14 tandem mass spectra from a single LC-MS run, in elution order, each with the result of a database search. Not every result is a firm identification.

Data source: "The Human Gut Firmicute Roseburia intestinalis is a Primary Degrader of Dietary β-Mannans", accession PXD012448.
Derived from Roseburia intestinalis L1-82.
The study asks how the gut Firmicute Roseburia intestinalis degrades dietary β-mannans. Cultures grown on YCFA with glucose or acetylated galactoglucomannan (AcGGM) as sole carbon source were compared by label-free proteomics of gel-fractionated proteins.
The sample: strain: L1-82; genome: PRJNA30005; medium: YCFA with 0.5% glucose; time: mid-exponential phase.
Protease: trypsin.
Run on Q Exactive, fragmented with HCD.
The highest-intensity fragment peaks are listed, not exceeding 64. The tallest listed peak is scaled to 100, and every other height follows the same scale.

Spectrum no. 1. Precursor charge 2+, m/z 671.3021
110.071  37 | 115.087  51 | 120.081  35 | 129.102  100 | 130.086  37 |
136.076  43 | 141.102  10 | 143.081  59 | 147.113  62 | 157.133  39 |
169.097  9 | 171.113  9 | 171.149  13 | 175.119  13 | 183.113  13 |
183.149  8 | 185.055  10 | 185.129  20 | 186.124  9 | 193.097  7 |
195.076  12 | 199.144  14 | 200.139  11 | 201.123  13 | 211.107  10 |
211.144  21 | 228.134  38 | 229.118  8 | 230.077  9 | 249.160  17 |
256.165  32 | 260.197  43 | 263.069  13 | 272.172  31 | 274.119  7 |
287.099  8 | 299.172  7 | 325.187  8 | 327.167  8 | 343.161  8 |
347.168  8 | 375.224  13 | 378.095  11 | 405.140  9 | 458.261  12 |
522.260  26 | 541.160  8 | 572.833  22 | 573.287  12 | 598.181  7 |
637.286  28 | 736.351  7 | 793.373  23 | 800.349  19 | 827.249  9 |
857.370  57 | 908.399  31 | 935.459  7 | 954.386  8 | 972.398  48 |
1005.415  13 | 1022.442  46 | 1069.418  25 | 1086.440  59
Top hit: AAINN(deam)GYDM(ox)DIK [0.99]
Matched intensity: 73%
Backbone bonds with an ion: 10 of 11
Assignments: 129.10 is y1-H2O, 147.11 is y1, 1086.44 is y9, 143.08 is b2, 857.37 is y7, 115.09 is a2, 972.40 is y8, 1022.44 is y9-CH4SO, 260.20 is y2, 136.08 is immonium Y, 157.13 is AI-CO internal, 228.13 is IN internal, 130.09 is y1-NH3, 256.17 is b3, 908.40 is y8-CH4SO, 637.29 is y5, 522.26 is y4, 1069.42 is y9-NH3, 793.37 is y7-CH4SO, 185.13 is AI internal, 800.35 is y6, 375.22 is y3, 201.12 is DI-CO internal, 263.07 is DM(ox) internal, 458.26 is y4-CH4SO, 573.29 is y5-CH4SO, 378.10 is DM(ox)D internal, 200.14 is IN-CO internal, 230.08 is NN(deam) internal, 541.16 is YDM(ox)D internal, 287.10 is NN(deam)G internal, 229.12 is DI internal, 343.16 is INN(deam) internal, 954.39 is y8-H2O, 299.17 is AIN internal, 736.35 is y6-CH4SO

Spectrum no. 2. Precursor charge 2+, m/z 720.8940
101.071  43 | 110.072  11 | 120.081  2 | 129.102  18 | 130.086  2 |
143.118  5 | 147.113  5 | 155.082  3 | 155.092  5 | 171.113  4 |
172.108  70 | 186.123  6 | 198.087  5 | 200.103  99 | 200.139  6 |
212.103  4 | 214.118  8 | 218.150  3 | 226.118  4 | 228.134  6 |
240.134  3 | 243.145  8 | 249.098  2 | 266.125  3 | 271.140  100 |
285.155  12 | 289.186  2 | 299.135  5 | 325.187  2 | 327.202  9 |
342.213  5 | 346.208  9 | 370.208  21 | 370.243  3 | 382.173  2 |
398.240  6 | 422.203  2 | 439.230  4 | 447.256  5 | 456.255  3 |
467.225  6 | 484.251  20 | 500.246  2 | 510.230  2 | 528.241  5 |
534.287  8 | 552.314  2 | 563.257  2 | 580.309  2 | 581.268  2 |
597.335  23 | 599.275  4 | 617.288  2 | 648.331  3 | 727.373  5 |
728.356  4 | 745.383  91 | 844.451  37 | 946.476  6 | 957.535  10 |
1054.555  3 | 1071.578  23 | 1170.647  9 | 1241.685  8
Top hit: (cam)-AAAVNIVPNSTGAAK [0.70]
Assignments: 271.14 is b3, 200.10 is b2, 745.38 is y8, 172.11 is a2, 101.07 is a1, 844.45 is y9, 1071.58 is y11, 597.34 is b6, 370.21 is b4, 484.25 is b5, 129.10 is y1-H2O, 285.16 is AVN internal, 957.54 is y10, 1170.65 is y12, 327.20 is VNI internal, 346.21 is y4, 214.12 is VN internal, 1241.69 is y13, 243.15 is a3, 534.29 is y6, 398.24 is AVNI internal, 228.13 is NI internal, 200.14 is y2-H2O, 186.12 is VN-CO internal, 467.23 is b5-NH3, 147.11 is y1, 727.37 is y8-H2O, 528.24 is PNSTGA internal, 299.14 is PNS internal, 342.21 is a4, 447.26 is y5, 143.12 is AV-CO internal, 171.11 is AV internal, 728.36 is y8-NH3, 212.10 is PN internal, 218.15 is y2, 648.33 is y7, 1054.56 is y11-NH3, 456.26 is a5, 580.31 is b6-NH3, 289.19 is y3, 130.09 is y1-NH3

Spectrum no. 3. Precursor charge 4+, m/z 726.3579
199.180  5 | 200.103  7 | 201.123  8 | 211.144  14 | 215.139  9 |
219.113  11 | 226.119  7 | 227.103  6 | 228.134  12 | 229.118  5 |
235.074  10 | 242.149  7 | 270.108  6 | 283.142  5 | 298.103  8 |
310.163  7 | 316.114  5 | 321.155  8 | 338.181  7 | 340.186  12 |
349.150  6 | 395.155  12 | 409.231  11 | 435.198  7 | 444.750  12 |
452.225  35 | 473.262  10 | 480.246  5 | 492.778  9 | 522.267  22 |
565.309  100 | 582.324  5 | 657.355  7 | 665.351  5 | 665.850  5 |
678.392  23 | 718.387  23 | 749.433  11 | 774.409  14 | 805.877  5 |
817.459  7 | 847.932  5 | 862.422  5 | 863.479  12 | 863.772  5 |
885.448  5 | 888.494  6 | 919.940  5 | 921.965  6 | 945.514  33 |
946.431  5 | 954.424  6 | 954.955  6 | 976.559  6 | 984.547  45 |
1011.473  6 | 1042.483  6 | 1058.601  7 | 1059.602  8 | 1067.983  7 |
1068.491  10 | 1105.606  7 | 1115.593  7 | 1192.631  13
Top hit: EGEPLENKYFYTTHSELNAILNYR with an M+1 precursor [0.95]
Matched intensity: 50%
Backbone bonds with an ion: 12 of 23
Assignments: 565.31 is y4, 452.23 is y3, 678.39 is y5, 211.14 is PL internal, 1192.63 is y10, 340.19 is EPL internal, 863.48 is y7, 228.13 is LN internal, 395.16 is b4-H2O, 749.43 is y6, 1068.49 is b18-NH3++, 298.10 is b3-H2O, 321.16 is y2-NH3, 1105.61 is y9, 338.18 is y2, 1067.98 is b18-H2O++, 435.20 is y3-NH3, 227.10 is EP internal, 976.56 is y8, 1011.47 is b17-NH3++, 954.42 is b16-H2O++, 1042.48 is b9-H2O, 665.85 is y11++ iso1, 582.32 is PLENK internal, 665.35 is y11++, 847.93 is y14++, 316.11 is b3

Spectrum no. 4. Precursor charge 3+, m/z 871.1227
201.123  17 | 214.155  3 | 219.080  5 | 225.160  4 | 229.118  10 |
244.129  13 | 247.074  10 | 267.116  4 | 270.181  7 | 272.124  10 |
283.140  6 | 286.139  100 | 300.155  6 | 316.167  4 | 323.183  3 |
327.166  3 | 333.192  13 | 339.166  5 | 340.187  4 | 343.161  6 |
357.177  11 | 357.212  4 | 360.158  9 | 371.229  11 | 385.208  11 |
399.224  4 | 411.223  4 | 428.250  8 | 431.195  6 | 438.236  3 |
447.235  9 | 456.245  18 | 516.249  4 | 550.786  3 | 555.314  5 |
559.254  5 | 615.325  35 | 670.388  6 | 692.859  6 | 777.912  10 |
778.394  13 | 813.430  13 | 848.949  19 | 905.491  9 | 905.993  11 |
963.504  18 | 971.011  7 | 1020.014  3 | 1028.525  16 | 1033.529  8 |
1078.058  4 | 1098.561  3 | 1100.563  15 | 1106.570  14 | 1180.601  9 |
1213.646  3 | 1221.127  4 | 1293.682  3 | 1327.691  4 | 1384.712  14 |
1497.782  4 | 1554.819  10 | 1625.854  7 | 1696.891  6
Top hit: VADLGVDMLAAGIGNIHGKYPANWK with an M+1 precursor [0.99]
Matched intensity: 85%
Backbone bonds with an ion: 18 of 24
Assignments: 286.14 is b3, 615.33 is y5, 848.95 is y16++, 456.25 is b5, 963.50 is y8, 201.12 is DL-CO internal, 1028.53 is y19++, 1100.56 is y9, 1106.57 is y21++, 1384.71 is y12, 333.19 is y2, 813.43 is y15++, 778.39 is y6, 357.18 is ADLG internal, 385.21 is DLGV internal, 371.23 is a4, 905.99 is y17++ iso1, 272.12 is GVD internal, 247.07 is DM internal, 777.91 is y14++, 229.12 is DL internal, 1554.82 is y14, 447.24 is y3, 360.16 is DML internal, 905.49 is y17++, 428.25 is a5, 971.01 is y18++, 1625.85 is y15, 270.18 is LGV internal, 692.86 is y12++, 431.20 is DMLA internal, 1696.89 is y16, 300.16 is ADL internal, 283.14 is PAN internal, 555.31 is b6, 219.08 is DM-CO internal, 1078.06 is y20++, 399.22 is b4, 316.17 is y2-NH3, 1327.69 is y11, 438.24 is b5-H2O, 1020.01 is y19-NH3++, 323.18 is HGK internal, 550.79 is y9++, 1213.65 is y10

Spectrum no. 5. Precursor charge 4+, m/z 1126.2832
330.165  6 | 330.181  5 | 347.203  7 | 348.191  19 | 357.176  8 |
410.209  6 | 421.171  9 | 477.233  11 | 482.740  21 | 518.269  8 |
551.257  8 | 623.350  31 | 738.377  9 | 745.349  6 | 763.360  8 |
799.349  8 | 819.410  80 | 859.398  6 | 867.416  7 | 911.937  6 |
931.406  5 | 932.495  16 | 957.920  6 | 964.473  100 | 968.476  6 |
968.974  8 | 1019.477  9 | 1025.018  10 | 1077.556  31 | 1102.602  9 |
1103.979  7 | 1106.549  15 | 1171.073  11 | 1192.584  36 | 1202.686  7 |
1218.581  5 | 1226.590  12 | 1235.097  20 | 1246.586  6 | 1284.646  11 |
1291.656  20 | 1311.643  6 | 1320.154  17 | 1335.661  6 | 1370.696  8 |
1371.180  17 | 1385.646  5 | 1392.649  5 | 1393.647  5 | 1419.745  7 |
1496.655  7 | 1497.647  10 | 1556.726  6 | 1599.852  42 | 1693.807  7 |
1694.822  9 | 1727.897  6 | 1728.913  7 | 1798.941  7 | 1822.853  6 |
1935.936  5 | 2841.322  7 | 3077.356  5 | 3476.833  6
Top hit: SFLESQASSNKDSDTYTAVQEYLLENC(cam)KVDIPEDYLTAR with an M+2 precursor [0.98]
Matched intensity: 64%
Backbone bonds with an ion: 23 of 38
Assignments: 964.47 is y8, 1192.58 is y10, 1077.56 is y9, 623.35 is y5, 482.74 is y8++, 1291.66 is y11, 1235.10 is y20++, 348.19 is b3, 1320.15 is y22++, 1106.55 is y18++, 1226.59 is y20-NH3++, 477.23 is b4, 1171.07 is y19++, 1284.65 is y21++, 1025.02 is y17++, 1497.65 is b14 iso1, 738.38 is y6, 421.17 is QEY internal, 1694.82 is y14 iso1, 968.97 is y16++ iso1, 799.35 is b15++, 357.18 is VQE internal, 763.36 is b7, 1693.81 is y14, 1419.75 is y12, 867.42 is y7, 1496.66 is b14, 347.20 is y3, 911.94 is y15++, 1822.85 is y15, 1246.59 is y32+++, 968.48 is y16++, 957.92 is b18-H2O++, 1311.64 is y22-NH3++, 745.35 is b7-H2O, 330.17 is LES internal, 330.18 is b3-H2O, 931.41 is b17++, 1935.94 is y16

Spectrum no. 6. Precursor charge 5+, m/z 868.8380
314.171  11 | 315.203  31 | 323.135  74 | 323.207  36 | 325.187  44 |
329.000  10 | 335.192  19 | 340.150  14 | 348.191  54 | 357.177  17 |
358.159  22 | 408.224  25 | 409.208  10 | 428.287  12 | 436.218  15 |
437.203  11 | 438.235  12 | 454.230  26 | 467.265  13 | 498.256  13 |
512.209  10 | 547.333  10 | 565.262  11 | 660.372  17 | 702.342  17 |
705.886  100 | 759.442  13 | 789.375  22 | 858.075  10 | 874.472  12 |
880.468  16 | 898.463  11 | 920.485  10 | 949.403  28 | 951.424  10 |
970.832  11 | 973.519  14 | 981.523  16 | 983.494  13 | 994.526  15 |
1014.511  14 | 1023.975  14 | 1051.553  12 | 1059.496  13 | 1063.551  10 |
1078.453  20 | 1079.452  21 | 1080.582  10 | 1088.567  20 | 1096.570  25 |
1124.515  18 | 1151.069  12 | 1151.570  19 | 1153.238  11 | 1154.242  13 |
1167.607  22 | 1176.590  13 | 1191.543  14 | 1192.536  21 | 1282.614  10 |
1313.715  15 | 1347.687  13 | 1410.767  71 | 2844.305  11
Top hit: DIEPNLEAGNMLMFAHGFNIHFGC(cam)IVPPKDVDVTMIAPK with an M+2 precursor [0.65]; else DIEPNLEAGNMLMFAHGFN(deam)IHFGC(cam)IVPPKDVDVTMIAPK with an M+1 precursor [0.10]; else DIEPN(deam)LEAGNMLMFAHGFNIHFGC(cam)IVPPKDVDVTMIAPK with an M+1 precursor [0.05]; else DIEPNLEAGN(deam)MLMFAHGFNIHFGC(cam)IVPPKDVDVTMIAPK with an M+1 precursor [0.05]
Assignments (top candidate): 705.89 is y13++, 1410.77 is y13, 325.19 is PNL internal, 323.21 is PPK internal, 315.20 is y3, 454.23 is IEPN internal, 1167.61 is y21-NH3++, 358.16 is b3, 1088.57 is y10, 357.18 is NLE internal, 660.37 is y6, 1313.72 is y12, 1014.51 is y27+++, 340.15 is b3-H2O, 759.44 is y7, 1176.59 is y32+++, 428.29 is y4, 874.47 is y8, 438.24 is PPKD internal, 437.20 is b4-H2O, 314.17 is LEA internal, 970.83 is y26+++, 920.49 is y17++

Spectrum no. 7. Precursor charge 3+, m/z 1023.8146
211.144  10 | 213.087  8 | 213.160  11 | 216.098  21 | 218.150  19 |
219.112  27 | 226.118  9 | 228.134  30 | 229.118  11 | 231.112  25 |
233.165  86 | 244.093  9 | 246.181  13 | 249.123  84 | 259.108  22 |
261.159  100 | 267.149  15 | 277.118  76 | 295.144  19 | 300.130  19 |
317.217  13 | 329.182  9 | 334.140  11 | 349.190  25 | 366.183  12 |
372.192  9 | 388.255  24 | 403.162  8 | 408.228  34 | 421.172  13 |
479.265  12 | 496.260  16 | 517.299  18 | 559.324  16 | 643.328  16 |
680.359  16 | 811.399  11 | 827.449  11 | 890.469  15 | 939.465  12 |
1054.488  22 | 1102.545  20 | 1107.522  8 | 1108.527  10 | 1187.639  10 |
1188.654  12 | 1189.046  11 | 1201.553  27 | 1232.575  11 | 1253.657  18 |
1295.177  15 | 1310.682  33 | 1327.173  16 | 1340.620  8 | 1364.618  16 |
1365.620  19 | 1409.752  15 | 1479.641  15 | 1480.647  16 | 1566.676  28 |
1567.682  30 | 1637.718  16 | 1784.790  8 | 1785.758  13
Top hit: EFINTSYDFC(cam)TGSHVGPDTIALFFMAK with an M+1 precursor [0.70]; else EFIN(deam)TSYDFC(cam)TGSHVGPDTIALFFMAK [0.20]
Assignments (top candidate): 249.12 is a2, 277.12 is b2, 408.23 is LFF internal, 1310.68 is y12, 349.19 is y3, 259.11 is b2-H2O, 218.15 is y2, 1253.66 is y11, 643.33 is y5, 496.26 is y4, 1409.75 is y13, 479.27 is ALFF internal, 1189.05 is y21++, 1232.58 is y22++, 827.45 is y7, 329.18 is INT internal, 372.19 is b3-H2O, 1107.52 is y20++

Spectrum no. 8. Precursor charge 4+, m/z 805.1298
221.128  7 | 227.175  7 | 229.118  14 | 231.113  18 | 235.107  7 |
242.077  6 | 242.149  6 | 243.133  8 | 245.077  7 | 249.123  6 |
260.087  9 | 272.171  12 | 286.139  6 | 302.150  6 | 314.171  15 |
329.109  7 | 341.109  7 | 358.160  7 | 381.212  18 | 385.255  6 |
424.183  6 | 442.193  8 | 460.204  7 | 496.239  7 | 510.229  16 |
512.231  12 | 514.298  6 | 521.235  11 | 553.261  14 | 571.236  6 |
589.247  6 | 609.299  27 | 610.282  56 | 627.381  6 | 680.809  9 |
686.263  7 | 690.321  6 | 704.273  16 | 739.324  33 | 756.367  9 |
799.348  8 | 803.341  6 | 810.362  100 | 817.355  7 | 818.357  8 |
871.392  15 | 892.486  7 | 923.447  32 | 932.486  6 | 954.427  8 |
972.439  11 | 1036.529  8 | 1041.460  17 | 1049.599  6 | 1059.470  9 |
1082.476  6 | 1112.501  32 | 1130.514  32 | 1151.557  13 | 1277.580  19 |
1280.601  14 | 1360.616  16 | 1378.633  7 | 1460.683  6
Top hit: DGSLHVFDTSAFTVN(deam)GSSLEDLIAEGGDYAK with an M+1 precursor [0.90]
Matched intensity: 77%
Backbone bonds with an ion: 20 of 30
Assignments: 810.36 is y8, 610.28 is y6, 739.32 is y7, 923.45 is y9, 1130.51 is b11, 1112.50 is b11-H2O, 609.30 is b6, 1277.58 is b12, 231.11 is FT-H2O internal, 381.21 is y3, 1041.46 is b10-H2O, 1360.62 is b13-H2O, 510.23 is b5, 871.39 is b8, 314.17 is IAE internal, 553.26 is y5, 229.12 is DL internal, 1280.60 is y12, 1151.56 is y11, 972.44 is b9, 521.24 is b10-H2O++, 680.81 is b13-H2O++, 1059.47 is b10, 260.09 is b3, 756.37 is b7, 954.43 is b9-H2O, 243.13 is LE internal, 1036.53 is y10, 1378.63 is b13, 227.18 is LI internal, 235.11 is YA internal, 245.08 is ED internal, 358.16 is LED internal, 221.13 is FT-CO internal, 496.24 is y4, 242.08 is b3-H2O, 249.12 is FT internal, 1082.48 is b21-NH3++

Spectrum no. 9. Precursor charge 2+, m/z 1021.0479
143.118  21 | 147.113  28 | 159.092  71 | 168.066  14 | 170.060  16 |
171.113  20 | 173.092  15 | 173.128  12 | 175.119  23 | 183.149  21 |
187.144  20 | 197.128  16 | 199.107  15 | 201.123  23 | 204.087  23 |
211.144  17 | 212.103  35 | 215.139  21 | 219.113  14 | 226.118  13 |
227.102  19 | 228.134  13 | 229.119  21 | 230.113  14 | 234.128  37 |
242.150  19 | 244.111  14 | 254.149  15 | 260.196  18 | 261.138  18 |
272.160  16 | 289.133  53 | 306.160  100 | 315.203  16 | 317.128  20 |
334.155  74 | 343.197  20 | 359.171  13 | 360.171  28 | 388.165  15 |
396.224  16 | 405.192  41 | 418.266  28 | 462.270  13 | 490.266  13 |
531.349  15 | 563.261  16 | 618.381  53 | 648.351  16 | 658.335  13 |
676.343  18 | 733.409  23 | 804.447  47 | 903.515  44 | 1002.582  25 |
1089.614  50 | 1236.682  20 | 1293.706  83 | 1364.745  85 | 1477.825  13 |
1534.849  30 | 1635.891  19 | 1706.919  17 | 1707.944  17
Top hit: WFATGIAGFSVVADSLSAIK with an M+1 precursor [0.99]
Matched intensity: 69%
Backbone bonds with an ion: 17 of 19
Assignments: 306.16 is a2, 1364.75 is y14, 1293.71 is y13, 334.16 is b2, 159.09 is immonium W, 618.38 is y6, 1089.61 is y11, 804.45 is y8, 903.52 is y9, 405.19 is b3, 212.10 is ATG-H2O internal, 1534.85 is y16, 418.27 is y4, 147.11 is y1, 1002.58 is y10, 201.12 is SL internal, 733.41 is y7, 143.12 is GI-CO internal, 343.20 is ATGI internal, 1236.68 is y12, 171.11 is GI internal, 1635.89 is y17, 242.15 is GIA internal, 260.20 is y2, 676.34 is b6, 1706.92 is y18, 272.16 is TGI internal, 648.35 is a6, 563.26 is b5, 254.15 is TGI-H2O internal, 173.09 is AT internal, 531.35 is y5, 230.11 is ATG internal, 219.11 is FA internal, 658.34 is b6-H2O, 1477.83 is y15, 173.13 is SL-CO internal

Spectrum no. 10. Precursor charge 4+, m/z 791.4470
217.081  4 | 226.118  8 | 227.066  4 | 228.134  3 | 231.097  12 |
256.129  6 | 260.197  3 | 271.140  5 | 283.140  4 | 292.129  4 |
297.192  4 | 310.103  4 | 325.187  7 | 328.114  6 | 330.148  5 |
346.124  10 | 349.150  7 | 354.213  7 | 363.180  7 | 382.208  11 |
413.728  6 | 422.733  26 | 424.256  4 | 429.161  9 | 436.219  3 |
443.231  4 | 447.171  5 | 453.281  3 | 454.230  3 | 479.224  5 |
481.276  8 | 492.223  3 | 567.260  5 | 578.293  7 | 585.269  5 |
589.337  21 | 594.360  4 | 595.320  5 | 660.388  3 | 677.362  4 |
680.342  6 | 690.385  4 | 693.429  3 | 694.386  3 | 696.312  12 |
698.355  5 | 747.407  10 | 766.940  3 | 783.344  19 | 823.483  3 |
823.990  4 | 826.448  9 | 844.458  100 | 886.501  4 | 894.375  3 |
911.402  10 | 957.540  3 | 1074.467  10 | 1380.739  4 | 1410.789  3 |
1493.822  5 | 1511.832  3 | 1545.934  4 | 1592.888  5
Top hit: NVGPAGVVIVIIREDLITEDTLPGTPTMLK with an M+1 precursor [0.90]
Matched intensity: 62%
Backbone bonds with an ion: 11 of 29
Assignments: 844.46 is y8, 422.73 is y8++, 589.34 is y5, 231.10 is TE internal, 747.41 is y7, 346.12 is TED internal, 826.45 is y8-H2O, 226.12 is GPA internal, 325.19 is VGPA internal, 578.29 is b7-NH3, 256.13 is PGT internal, 413.73 is y8-H2O++, 328.11 is TED-H2O internal, 585.27 is PGTPTM internal, 330.15 is PTM internal, 479.22 is b6-NH3, 447.17 is TEDT internal, 271.14 is b3, 595.32 is b7, 443.23 is PTML internal, 690.39 is y6, 424.26 is PAGVV internal, 283.14 is GPAG internal, 823.99 is b16++ iso1, 217.08 is DT internal, 260.20 is y2, 823.48 is b16++, 957.54 is y9, 694.39 is b8, 228.13 is AGV internal, 766.94 is b15++, 454.23 is PGTPT internal

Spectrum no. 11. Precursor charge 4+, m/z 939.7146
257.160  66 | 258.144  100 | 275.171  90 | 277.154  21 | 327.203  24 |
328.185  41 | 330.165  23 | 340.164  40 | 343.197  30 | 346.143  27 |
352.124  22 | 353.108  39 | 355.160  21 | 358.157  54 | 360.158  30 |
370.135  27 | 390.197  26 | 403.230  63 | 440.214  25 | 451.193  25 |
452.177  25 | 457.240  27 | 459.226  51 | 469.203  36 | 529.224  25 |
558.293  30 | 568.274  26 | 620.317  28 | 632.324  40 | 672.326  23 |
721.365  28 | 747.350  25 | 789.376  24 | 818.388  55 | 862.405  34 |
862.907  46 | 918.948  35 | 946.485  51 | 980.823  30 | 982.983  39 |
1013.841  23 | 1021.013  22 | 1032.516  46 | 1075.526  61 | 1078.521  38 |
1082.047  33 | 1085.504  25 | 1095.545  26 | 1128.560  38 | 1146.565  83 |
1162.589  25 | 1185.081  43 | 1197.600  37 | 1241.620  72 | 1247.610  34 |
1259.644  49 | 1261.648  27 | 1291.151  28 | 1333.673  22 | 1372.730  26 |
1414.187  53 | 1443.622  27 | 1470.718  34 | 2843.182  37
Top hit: DLENGSVVIDMVLNVDHDTVSELLAEKADELDQK with an M+2 precursor [0.60]; else DLEN(deam)GSVVIDMVLNVDHDTVSELLAEKADELDQK with an M+1 precursor [0.40]
Assignments (top candidate): 258.14 is y2-NH3, 275.17 is y2, 1146.57 is y10, 1241.62 is y22++, 257.16 is y2-H2O, 1075.53 is y9, 818.39 is y7, 358.16 is b3, 1414.19 is y25++, 459.23 is VIDM internal, 946.49 is y8, 1259.64 is y11, 1185.08 is y21++, 328.19 is VID internal, 632.32 is y5, 1128.56 is y10-H2O, 1078.52 is y19++, 1470.72 is y26++, 343.20 is GSVV internal, 360.16 is IDM internal, 980.82 is y26+++, 1291.15 is y23++, 346.14 is DMV internal, 1372.73 is y12, 390.20 is y3, 747.35 is y6, 529.22 is b5, 327.20 is VLN internal, 1013.84 is y27+++, 330.17 is a3, 1021.01 is y18++

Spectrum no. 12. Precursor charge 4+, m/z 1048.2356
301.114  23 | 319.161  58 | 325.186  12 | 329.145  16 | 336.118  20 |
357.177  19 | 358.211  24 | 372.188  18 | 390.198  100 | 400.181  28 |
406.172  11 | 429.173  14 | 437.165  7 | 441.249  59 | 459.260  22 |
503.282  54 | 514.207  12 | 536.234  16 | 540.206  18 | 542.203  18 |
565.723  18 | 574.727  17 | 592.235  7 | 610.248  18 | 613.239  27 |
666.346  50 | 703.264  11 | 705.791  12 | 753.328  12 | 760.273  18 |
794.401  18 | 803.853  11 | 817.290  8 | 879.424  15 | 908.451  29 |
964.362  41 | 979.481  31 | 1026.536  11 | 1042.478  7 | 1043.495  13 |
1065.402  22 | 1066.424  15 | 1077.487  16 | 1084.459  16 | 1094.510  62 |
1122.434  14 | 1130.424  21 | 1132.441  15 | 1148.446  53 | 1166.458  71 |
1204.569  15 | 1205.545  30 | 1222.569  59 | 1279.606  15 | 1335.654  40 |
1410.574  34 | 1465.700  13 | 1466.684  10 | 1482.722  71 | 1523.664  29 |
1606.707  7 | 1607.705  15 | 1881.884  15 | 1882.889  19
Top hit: DSMAHAM(ox)GFTTPFLTFTGDYVADNVFIQDANQYIADGK with an M+2 precursor [0.95]
Matched intensity: 81%
Backbone bonds with an ion: 21 of 37
Assignments: 390.20 is y4, 1166.46 is b11, 1482.72 is y13, 1094.51 is y10, 1222.57 is y11, 319.16 is y3, 503.28 is y5, 1148.45 is b11-H2O, 666.35 is y6, 964.36 is b9, 1335.65 is y12, 1410.57 is b13, 979.48 is y9, 1205.55 is y11-NH3, 908.45 is y8, 1523.66 is b14, 400.18 is VADN internal, 613.24 is b6, 358.21 is PFL internal, 301.11 is ADN internal, 1065.40 is b10, 459.26 is TPFL internal, 336.12 is GDY internal, 357.18 is IQD internal, 1882.89 is y17 iso1, 542.20 is b5, 760.27 is b7, 372.19 is y4-H2O, 794.40 is y7, 574.73 is b11-H2O++, 1077.49 is y10-NH3, 329.15 is DNV internal, 1607.71 is b15-H2O iso1, 1204.57 is y11-H2O, 1881.88 is y17, 429.17 is QDAN internal, 1465.70 is y13-NH3, 753.33 is b14-H2O++, 514.21 is a5, 705.79 is b13++, 406.17 is NQY internal, 803.85 is b15-H2O++, 817.29 is b8, 437.17 is TGDY internal, 1606.71 is b15-H2O

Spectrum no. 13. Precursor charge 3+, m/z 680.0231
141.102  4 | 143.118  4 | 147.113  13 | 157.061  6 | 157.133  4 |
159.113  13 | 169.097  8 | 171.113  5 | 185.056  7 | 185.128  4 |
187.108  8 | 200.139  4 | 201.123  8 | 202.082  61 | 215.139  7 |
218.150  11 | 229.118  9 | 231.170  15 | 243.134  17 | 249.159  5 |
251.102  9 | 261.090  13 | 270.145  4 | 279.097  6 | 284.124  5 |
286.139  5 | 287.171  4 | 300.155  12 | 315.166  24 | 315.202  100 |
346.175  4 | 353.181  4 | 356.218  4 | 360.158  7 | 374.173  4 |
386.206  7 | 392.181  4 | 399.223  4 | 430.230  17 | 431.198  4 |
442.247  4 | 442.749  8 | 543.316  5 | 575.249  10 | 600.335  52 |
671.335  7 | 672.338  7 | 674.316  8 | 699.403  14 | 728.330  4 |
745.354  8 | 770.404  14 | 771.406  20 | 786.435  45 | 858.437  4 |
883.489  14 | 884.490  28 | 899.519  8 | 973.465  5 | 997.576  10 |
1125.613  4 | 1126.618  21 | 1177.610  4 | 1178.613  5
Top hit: SNIMEVALDYLSVGIDPAK with an M+3 precursor [0.99]
Matched intensity: 73%
Backbone bonds with an ion: 16 of 18
Assignments: 315.20 is y3, 202.08 is b2, 600.34 is y6, 786.44 is y8, 315.17 is b3, 430.23 is y4, 699.40 is y7, 159.11 is SV-CO internal, 147.11 is y1, 261.09 is ME internal, 300.16 is EVA internal, 218.15 is y2, 575.25 is b5, 251.10 is DY-CO internal, 229.12 is EV internal, 674.32 is b6, 745.35 is b7, 169.10 is PA internal, 187.11 is SV internal, 899.52 is y9, 201.12 is y2-NH3, 360.16 is MEV internal, 185.06 is b2-NH3, 279.10 is DY internal, 543.32 is y5, 973.47 is b9, 171.11 is VA internal, 286.14 is GID internal, 1178.61 is y11 iso1, 284.12 is DPA internal, 185.13 is AL internal, 141.10 is PA-CO internal, 858.44 is b8, 374.17 is IME internal, 399.22 is VALD internal, 143.12 is VA-CO internal, 287.17 is a3, 1177.61 is y11, 157.13 is AL-CO internal, 728.33 is b7-NH3, 200.14 is y2-H2O, 392.18 is LDY internal, 431.20 is MEVA internal

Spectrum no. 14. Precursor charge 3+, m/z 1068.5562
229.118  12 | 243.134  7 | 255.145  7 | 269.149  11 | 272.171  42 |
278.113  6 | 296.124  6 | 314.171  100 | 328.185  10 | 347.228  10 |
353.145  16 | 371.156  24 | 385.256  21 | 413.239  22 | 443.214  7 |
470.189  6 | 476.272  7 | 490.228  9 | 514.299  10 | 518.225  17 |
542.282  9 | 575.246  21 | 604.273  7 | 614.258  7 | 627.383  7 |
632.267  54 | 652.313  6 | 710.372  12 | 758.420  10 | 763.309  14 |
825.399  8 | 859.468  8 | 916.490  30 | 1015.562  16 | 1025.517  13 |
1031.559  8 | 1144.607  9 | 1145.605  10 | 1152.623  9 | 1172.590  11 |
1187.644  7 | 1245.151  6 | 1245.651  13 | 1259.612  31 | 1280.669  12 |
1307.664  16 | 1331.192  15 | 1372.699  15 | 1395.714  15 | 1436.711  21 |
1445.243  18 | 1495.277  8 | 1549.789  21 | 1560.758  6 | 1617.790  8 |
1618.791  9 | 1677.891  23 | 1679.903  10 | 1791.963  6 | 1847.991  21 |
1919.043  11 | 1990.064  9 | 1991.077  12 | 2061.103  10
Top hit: DVVVETADAEIAAAGIKLEYEVGTMIEIPR with an M+1 precursor [0.99]
Matched intensity: 61%
Backbone bonds with an ion: 23 of 29
Assignments: 314.17 is b3, 272.17 is y2, 916.49 is y8, 1677.89 is y14, 413.24 is b4, 1549.79 is y13, 1436.71 is y12, 1847.99 is y16, 385.26 is y3, 1445.24 is y27++, 1015.56 is y9, 1307.66 is y11, 1395.71 is y26++, 1331.19 is y25++, 1245.65 is y23++ iso1, 1991.08 is y18 iso1, 229.12 is VE internal, 1280.67 is y24++, 1919.04 is y17, 1172.59 is b23++, 1145.61 is y10 iso1, 328.19 is VVE internal, 2061.10 is y19, 514.30 is y4, 758.42 is y6, 1144.61 is y10, 542.28 is b5, 1990.06 is y18, 859.47 is y7, 255.15 is y2-NH3, 1187.64 is y22++, 243.13 is EI internal, 627.38 is y5, 1245.15 is y23++